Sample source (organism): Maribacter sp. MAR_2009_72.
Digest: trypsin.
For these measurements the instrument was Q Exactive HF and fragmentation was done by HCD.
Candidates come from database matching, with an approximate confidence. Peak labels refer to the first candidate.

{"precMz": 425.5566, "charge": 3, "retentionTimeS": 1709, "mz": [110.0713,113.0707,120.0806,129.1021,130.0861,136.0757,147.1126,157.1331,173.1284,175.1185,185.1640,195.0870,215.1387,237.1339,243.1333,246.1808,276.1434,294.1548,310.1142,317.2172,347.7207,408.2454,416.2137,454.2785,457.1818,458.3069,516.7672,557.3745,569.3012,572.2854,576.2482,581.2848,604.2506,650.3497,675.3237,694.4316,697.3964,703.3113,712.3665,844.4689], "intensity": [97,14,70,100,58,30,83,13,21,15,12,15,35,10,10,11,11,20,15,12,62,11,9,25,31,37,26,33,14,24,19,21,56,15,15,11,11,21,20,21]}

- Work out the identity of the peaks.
  147.1126 = y1; 317.2172 = y3; 454.2785 = y4; 569.3012 = y5; 697.3964 = y6; 844.4689 = y7; 516.7672 = y9++; 581.2848 = y10++; 243.1333 = b2; 129.1021 = y1-H2O; 130.0861 = y1-NH3; 572.2854 = y10-H2O++; 215.1387 = a2; 195.0870 = HG internal; 310.1142 = DHG internal; 110.0713 = immonium H; 120.0806 = immonium F

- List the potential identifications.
  #1 IEGMFKDHGIK | 0.99

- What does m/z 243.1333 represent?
  The peak at m/z 243.1333 comes from b2, that is, the first 2 residues (IE), charge 1+.